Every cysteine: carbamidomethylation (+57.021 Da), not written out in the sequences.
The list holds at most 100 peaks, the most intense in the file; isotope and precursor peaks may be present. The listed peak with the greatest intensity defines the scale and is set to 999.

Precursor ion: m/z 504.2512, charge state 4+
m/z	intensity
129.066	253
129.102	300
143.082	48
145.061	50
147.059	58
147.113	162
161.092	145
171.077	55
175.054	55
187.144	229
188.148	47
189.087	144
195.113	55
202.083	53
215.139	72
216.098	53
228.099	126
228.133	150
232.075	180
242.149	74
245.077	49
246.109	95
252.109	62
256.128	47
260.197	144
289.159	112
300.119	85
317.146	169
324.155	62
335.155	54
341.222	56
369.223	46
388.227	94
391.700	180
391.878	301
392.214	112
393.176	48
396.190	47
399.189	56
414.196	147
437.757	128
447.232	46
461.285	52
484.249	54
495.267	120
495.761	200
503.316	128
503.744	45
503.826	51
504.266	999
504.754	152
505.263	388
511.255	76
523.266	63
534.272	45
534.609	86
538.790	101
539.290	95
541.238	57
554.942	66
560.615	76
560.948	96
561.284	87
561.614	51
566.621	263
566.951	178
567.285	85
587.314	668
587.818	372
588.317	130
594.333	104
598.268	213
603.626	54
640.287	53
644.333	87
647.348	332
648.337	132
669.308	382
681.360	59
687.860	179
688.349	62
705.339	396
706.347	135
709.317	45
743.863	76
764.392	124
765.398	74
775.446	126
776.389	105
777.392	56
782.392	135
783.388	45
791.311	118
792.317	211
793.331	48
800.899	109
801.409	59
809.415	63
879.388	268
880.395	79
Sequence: TSGAPPESNPSDVKGEGTRK 0.99
Modifications: none; Monoisotopic mass: 2012.9763 Da; Mass error: -0.3 ppm; Share of listed intensity explained: 42%; Bonds covered: 15 of 19; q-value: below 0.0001; Species: Mus musculus; Neutral mass: 2012.976 Da; Order not fixed by the main ion series: T1-S2, G15-E16, G17-R19
Peak labels: y1 +K 147.11, y4 +GTR 461.29, y6 +GE 647.35, y7 +K 775.45, y7++ 388.23, y8++ +V 437.76, y9++ +D 495.27, y10++ +S 538.79, y11++ +P 587.31, y11+++ 391.88, y12++ +N 644.33, y13++ +S 687.86, y15++ +PE 800.90, y15+++ 534.27, y16+++ +P 566.62, b2 +TS 189.09, b3 +G 246.11, b4 +A 317.15, b5 +P 414.20, b6 +P 511.26, b7 +E 640.29, y1-H2O 129.10, y14-NH3++ 743.86, b2-H2O 171.08, b3-H2O 228.10, b5-H2O 396.19, b8-H2O 709.32, a2 161.09, int SGA 216.10, int PSD 300.12, int PPE 324.16, int PSDV 399.19, y11+++ isotope 392.21, y15+++ isotope 534.61, y10++ isotope 539.29, y16+++ isotope 566.95, y16+++ 2nd isotope 567.29, y11++ isotope 587.82, y11++ 2nd isotope 588.32

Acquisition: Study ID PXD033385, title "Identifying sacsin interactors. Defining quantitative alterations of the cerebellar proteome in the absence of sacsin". The study covers Homo sapiens and Mus musculus. Conditions of this sample: strain: C57BL/6; material: cerebellum; genotype: Sacs knockout; extract: whole tissue lysate (8 M urea); method: Orbitrap Exploris 480. Protease for the digest: trypsin. Spectra were acquired by HCD fragmentation.